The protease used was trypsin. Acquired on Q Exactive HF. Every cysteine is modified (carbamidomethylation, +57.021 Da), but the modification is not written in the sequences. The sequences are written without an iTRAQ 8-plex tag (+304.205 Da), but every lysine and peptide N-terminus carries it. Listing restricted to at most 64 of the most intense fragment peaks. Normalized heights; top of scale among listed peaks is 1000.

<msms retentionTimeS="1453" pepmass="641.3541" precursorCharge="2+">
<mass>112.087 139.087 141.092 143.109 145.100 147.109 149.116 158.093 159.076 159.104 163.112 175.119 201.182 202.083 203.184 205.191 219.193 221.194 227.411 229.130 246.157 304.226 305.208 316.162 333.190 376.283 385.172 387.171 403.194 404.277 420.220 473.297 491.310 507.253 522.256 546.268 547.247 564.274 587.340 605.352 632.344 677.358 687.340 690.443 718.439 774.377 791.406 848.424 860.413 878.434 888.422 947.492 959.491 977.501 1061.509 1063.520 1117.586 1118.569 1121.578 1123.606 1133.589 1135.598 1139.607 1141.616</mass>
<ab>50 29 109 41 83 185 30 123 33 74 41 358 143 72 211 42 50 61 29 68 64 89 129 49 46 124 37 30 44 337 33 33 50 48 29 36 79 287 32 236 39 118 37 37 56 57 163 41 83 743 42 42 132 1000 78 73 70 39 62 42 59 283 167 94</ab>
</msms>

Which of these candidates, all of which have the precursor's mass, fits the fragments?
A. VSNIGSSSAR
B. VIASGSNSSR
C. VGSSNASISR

Answer: A, VSNIGSSSAR. Looking at matched b and y ions, we get 13 for A, 3 for B and 3 for C.

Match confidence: 99%
What each peak is:
immonium R-NH3	112.087
y1-NH3	158.093
int. SA	159.076
y1	175.119
int. SN	202.083
y2-NH3	229.130
y2	246.157
y3-NH3	316.162
y3	333.190
a1	376.283
y4-NH3	403.194
b1	404.277
y4	420.220
b2-H2O	473.297
b2	491.310
y5	507.253
y6-H2O	546.268
y6-NH3	547.247
y6	564.274
b3-H2O	587.340
b3	605.352
precursor-H2O 2+	632.344
y7	677.358
a4	690.443
b4	718.439
y8-NH3	774.377
y8	791.406
y9-H2O	860.413
y9	878.434